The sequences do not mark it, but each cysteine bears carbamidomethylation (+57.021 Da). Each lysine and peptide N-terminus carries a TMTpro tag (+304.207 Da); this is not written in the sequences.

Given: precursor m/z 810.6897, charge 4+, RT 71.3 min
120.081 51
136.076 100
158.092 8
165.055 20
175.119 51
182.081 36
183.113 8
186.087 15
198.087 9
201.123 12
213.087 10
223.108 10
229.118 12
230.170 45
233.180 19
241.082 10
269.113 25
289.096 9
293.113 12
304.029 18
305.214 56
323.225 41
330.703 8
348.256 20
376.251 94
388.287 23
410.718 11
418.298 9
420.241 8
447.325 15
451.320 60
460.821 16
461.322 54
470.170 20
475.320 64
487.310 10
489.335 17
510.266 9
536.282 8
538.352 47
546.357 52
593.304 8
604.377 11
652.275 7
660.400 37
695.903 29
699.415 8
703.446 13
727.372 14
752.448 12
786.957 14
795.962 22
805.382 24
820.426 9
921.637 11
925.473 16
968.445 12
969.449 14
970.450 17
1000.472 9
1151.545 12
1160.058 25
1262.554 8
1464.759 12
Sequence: ALKPPCDLSMQSVEVTGTTEGVRR
Probability: 90%
Close rivals: none
Bonds covered: 8 of 23 | Protein's organism: Rattus norvegicus | Observed mass: 3238.730 Da | Stretches of unproven order: P4-D7, M10-E20, G21-R23
Annotated peaks: {"y1-NH3": 158.092, "y1": 175.119, "whole tag": 305.214, "a1": 348.256, "b1": 376.251, "b3 2+": 461.322, "PPCD internal": 470.170, "y4": 487.310, "b2": 489.335, "b7 2+": 695.903, "b8 2+": 752.448, "b9-H2O 2+": 786.957, "b9 2+": 795.962, "b3": 921.637, "y17 2+": 925.473, "y21-NH3 2+": 1151.545, "y21 2+": 1160.058}

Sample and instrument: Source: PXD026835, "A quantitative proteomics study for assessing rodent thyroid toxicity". Sample source (organism): Rattus norvegicus. The sample: strain: Wistar (RjHan:WI), male; material: liver; fraction: 2. The proteins had been digested by trypsin. Recorded with HCD fragmentation (instrument: Q Exactive HF).